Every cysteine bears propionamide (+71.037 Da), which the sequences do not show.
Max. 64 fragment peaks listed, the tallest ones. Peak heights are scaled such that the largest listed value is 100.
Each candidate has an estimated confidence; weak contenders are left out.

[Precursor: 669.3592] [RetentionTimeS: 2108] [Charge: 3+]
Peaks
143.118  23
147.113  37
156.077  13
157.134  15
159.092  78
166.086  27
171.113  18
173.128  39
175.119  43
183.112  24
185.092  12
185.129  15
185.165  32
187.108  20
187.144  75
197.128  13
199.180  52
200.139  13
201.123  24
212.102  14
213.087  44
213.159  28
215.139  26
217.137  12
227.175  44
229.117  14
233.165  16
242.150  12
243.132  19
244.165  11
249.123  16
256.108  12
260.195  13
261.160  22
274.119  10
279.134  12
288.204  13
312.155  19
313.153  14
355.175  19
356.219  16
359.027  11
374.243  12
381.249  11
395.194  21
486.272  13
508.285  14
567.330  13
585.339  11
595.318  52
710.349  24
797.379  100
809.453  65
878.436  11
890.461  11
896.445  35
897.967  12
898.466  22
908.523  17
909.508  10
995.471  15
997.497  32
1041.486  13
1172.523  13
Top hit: WSVIVIPDVTVSDSGLYR
ID confidence: secure, 99%
Could also be: nothing close
PTMs: none
Monoisotopic mass: 2005.0520 Da
Mass error: +1.9 ppm
Share of listed intensity explained: 32%
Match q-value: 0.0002
Protein match: CD226 antigen (CD226, Q15762)
Protein's organism: Homo sapiens
Measured neutral mass: 2005.056 Da
Order not fixed by the main ion series: W1-S2, V3-I4, I6-V9, G15-Y17
Peak assignments: Imm-W (159.092) | y_1 (175.119) | b_2-H2O (256.108) | b_2 (274.119) | int PDV (312.155) | b_3-H2O (355.175) | b_4 (486.272) | y_4 (508.285) | b_5-H2O (567.330) | b_5 (585.339) | y_5 (595.318) | y_6 (710.349) | y_7 (797.379) | y_8-H2O (878.436) | y_8 (896.445) | y_9 (997.497)

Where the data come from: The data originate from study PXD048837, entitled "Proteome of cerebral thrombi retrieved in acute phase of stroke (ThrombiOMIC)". The origin of the sample is Homo sapiens. Recorded for this sample: material: cerebral thrombus; clinical group: acute ischemic stroke with large vessel occlusion; treatment: mechanical thrombectomy; extract: gel portion 130-40 kDa, in-gel tryptic digest. The digestion used trypsin. The peptide ions were fragmented by HCD; the mass spectrometer was Q Exactive.